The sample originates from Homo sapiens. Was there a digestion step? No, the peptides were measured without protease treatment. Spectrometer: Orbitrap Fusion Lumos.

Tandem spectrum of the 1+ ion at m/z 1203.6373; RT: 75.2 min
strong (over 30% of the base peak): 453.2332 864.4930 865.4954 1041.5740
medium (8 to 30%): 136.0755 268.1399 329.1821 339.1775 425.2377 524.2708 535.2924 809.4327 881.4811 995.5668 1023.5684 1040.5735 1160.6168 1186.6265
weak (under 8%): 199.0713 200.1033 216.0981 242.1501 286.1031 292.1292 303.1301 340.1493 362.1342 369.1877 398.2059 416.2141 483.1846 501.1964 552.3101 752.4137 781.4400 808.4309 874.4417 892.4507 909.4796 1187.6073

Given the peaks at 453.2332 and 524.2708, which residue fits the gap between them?
The distance between the peaks is 71.0376, which fits the residue mass of alanine (A), 71.0371.

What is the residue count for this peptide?
10 residues.

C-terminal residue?
Y (tyrosine).

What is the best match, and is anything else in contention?
[Gln->pyro-Glu]-QLDLAQRTLY, probability 99%

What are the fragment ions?
| m/z | ion |
|---|---|
| 136.0755 | Imm-Y |
| 340.1493 | b3 |
| 425.2377 | a4 |
| 453.2332 | b4 |
| 524.2708 | b5 |
| 552.3101 | y4 |
| 808.4309 | b7 |
| 864.4930 | y7 |
| 881.4811 | a8 |
| 892.4507 | b8-NH3 |
| 909.4796 | b8 |

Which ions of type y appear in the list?
y4 and y7.

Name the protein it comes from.
Zinc finger protein 805 (ZNF805, Q5CZA5), residues 29 to 38 (other genes whose proteins hold it: 3).